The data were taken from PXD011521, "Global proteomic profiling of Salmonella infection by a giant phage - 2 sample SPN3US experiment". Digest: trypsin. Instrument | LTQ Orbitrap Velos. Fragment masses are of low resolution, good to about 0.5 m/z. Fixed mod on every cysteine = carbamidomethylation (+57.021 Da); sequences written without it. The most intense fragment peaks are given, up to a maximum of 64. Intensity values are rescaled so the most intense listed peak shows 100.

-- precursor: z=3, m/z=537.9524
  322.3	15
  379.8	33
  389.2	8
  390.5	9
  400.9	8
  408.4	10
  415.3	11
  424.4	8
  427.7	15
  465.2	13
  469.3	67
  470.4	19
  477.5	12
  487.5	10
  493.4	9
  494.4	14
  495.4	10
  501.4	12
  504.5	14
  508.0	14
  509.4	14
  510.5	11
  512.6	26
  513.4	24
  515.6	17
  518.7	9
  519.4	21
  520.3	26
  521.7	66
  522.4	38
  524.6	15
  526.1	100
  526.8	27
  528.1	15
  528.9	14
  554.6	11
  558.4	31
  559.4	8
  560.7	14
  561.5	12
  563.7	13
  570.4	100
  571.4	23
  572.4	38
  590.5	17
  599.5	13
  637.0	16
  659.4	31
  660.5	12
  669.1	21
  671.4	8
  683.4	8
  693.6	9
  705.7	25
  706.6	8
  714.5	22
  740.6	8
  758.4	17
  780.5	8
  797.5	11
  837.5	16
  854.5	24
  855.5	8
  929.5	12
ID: unknown